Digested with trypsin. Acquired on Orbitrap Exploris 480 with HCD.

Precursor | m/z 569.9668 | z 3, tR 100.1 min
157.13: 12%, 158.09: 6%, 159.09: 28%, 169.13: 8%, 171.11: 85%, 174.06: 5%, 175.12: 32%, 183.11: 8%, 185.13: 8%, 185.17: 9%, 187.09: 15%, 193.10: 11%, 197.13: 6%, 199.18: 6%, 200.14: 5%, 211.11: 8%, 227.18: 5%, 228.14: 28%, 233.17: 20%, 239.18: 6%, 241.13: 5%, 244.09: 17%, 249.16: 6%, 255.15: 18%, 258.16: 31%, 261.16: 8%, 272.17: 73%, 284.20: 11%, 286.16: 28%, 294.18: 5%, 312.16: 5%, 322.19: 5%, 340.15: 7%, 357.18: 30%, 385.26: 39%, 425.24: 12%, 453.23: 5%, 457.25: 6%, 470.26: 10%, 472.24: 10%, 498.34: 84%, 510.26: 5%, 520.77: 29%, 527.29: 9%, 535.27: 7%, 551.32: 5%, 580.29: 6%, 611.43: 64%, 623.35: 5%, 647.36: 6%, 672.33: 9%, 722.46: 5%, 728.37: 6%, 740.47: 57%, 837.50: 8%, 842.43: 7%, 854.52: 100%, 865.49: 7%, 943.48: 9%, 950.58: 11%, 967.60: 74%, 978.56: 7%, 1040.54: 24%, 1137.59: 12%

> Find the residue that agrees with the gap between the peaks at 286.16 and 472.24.
The residue matching the gap of 186.08 is tryptophan (W), residue mass 186.08.

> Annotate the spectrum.
175.12 [y1 +R] | 535.27 [y4 +SC[Carbamidomethyl]L] | 672.33 [y5 +H] | 842.43 [y7 +GL] | 943.48 [y8 +T] | 1040.54 [y9 +P] | 520.77 [y9^2+] | 1137.59 [y10 +P] | 286.16 [b2 +VW] | 472.24 [b3 +W] | 158.09 [y1-17] | 258.16 [a2] | 159.09 [W immonium]

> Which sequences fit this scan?
VWWVPPTGLHSC[Carbamidomethyl]LR - 99%
Likely also present: AVLNEILIPR/2 at m/z 569.36, with 171.11 [b2] | 272.17 [y2] | 284.20 [b3] | 385.26 [y3] | 498.34 [y4] | 527.29 [b5] | 611.43 [y5] | 740.47 [y6] | 854.52 [y7] | 967.60 [y8]